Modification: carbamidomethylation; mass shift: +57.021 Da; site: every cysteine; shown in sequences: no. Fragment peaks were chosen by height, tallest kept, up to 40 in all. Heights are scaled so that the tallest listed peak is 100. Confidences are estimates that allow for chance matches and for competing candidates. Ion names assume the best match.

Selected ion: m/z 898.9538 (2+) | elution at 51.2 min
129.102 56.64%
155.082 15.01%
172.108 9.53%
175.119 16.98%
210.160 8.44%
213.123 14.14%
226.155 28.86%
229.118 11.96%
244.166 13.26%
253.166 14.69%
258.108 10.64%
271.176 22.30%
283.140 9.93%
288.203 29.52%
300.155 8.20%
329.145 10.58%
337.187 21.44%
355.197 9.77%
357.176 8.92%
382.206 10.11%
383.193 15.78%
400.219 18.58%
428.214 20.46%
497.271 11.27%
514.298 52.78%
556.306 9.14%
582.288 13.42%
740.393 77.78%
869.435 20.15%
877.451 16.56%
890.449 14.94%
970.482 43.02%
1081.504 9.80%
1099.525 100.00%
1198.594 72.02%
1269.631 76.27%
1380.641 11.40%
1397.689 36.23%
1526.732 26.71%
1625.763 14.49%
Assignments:
mz,ion
175.119,y1
288.203,y2
514.298,y4
740.393,y6
869.435,y7
970.482,y8
1099.525,y9
1198.594,y10
1269.631,y11
1397.689,y12
1526.732,y13
172.108,b1
271.176,b2
400.219,b3
497.271,y4-NH3
253.166,b2-H2O
382.206,b3-H2O
383.193,b3-NH3
582.288,b5-NH3
229.118,internal-VE
258.108,internal-EQ
300.155,internal-AVE
329.145,internal-EQA
357.176,internal-VEQ
428.214,internal-VEQA
Leading candidate: (+43.01)-KVEQAVETEPEPELR
Confidence: near certain, 99%
Could also be: none
PTMs: carbamylation on the N-terminus
Molecular formula: C76H125N21O29
Explained intensity: 74%
From protein: Apolipoprotein E (APOE, P02649)
Residues: 19-33
Neutral mass: 1795.893 Da
Order not fixed by the main ion series: P10-E11, P12-E13

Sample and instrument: Organism: Homo sapiens. Sample conditions: clinical group: histologically normal; time: adult; material: retina; extract: basic reversed-phase peptide fractionation; method: basic reversed-phase fractionation, LTQ Orbitrap Elite; fraction: 11. Fragmentation mode: HCD.